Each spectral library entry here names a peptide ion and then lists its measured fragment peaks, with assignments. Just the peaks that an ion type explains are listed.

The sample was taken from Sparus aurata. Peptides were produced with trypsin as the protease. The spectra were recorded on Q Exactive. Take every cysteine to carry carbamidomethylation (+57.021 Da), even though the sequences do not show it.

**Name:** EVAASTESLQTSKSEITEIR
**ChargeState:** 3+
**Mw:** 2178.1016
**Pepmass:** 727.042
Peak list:
mz=175.118 int=362 y1
mz=201.122 int=999 a2
mz=229.117 int=326 b2
mz=282.143 int=466 b3-H2O
mz=288.202 int=321 y2
mz=746.404 int=183 y13^2
mz=746.901 int=221 y13^2 iso1
mz=810.919 int=189 y14^2
mz=847.447 int=301 y7
mz=861.448 int=291 y15^2
mz=888.426 int=318 b9
mz=904.960 int=470 y16^2
mz=975.537 int=201 y8
mz=975.998 int=398 y18^2
mz=1062.573 int=244 y9
mz=1163.625 int=335 y10
mz=1291.676 int=234 y11
//
Assignment confidence: 99%

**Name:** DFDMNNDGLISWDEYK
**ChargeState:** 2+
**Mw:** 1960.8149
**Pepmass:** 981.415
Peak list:
mz=136.075 int=938 imm Y
mz=147.112 int=285 y1
mz=201.123 int=177 internal-IS
mz=219.079 int=124 internal-DM-CO
mz=235.107 int=811 a2
mz=246.089 int=134 internal-MN
mz=247.073 int=160 internal-DM
mz=263.102 int=532 b2
mz=310.176 int=327 y2
mz=378.128 int=811 b3
mz=554.244 int=332 y4
mz=827.353 int=999 y6
mz=940.438 int=257 y7
mz=1110.540 int=239 y9
mz=1225.572 int=204 y10
mz=1339.616 int=200 y11
//
Assignment confidence: 99%